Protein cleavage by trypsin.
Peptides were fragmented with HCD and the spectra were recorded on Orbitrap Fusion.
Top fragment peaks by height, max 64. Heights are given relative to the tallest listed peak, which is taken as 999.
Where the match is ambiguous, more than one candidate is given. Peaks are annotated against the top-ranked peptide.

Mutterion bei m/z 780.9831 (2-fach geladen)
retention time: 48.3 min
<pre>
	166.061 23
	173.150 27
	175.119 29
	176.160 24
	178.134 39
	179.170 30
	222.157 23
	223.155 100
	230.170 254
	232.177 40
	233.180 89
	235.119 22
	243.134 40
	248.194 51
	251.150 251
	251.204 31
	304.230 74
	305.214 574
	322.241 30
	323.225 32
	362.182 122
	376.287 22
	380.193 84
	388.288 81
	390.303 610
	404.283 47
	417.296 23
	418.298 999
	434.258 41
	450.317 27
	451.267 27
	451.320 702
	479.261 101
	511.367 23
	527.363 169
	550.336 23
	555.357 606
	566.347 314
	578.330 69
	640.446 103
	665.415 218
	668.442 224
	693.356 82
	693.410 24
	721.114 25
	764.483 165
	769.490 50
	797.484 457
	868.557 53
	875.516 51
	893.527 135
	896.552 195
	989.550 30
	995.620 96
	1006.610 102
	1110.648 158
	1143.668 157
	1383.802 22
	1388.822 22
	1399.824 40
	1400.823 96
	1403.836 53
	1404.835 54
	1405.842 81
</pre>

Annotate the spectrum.
y1 +K(tmtpro) = 451.320 | y2 +D = 566.347 | y3 +V = 665.415 | y4 +V = 764.483 | y5 +E = 893.527 | y6 +L = 1006.610 | y7 +H = 1143.668 | b1 +(tmtpro)-I = 418.298 | b2 +H = 555.357 | b3 +L = 668.442 | b4 +E = 797.484 | b5 +V = 896.552 | b6 +V = 995.620 | b7 +D = 1110.648 | y5-H2O = 875.516 | a1 = 390.303 | a2 = 527.363 | a3 = 640.446 | a4 = 769.490 | a5 = 868.557 | HL-CO internal = 223.155 | LE internal = 243.134 | HL internal = 251.150 | HLE-H2O internal = 362.182 | HLE internal = 380.193 | HLEV internal = 479.261 | intact tag = 305.214

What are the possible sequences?
(tmtpro)-IHLEVVDK(tmtpro)
Chance of being right: 0.99

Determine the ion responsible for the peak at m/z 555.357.
Ion b2 is the peak at m/z 555.357: the first 2 residues (IH), charge 1+.

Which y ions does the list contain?
y1, y2, y3, y4, y5, y6 and y7.